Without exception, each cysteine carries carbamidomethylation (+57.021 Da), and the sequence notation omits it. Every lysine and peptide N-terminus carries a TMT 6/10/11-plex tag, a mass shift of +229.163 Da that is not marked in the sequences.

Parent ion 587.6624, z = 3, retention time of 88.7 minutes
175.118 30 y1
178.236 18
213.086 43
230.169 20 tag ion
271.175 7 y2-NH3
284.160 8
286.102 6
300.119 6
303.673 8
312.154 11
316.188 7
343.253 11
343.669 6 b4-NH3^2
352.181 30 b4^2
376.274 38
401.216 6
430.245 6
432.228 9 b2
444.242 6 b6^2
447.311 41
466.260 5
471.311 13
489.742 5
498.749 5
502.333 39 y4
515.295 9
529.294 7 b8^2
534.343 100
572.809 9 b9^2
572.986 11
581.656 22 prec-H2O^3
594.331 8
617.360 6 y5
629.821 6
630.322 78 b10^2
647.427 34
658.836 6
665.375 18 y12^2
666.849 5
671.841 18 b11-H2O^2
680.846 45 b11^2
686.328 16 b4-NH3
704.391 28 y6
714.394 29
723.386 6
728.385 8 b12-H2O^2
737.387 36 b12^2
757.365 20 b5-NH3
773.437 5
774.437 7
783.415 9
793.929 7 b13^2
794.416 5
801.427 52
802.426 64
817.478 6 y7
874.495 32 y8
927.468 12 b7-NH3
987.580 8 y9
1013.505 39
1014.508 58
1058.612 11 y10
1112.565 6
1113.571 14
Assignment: SDRDALGISDTLIR, 99%
PTMs: only the fixed ones | Monoisotopic mass: 1759.9631 Da | Intensity explained: 43% | Backbone bonds with an ion: 11 of 13 | Protein: Cystathionine gamma-lyase (CTH, A0ABI7Y2U1) | Residues: 362-375 | Precursor neutral mass: 1759.965 Da | Residues whose order the peaks leave open: S1-D2, R3-D4

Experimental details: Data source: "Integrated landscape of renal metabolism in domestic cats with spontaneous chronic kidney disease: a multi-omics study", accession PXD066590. The material is from Felis catus. Experimental condition: material: kidney cortex. Enzyme used for proteolysis: trypsin. The instrument in this experiment was Orbitrap Fusion Lumos.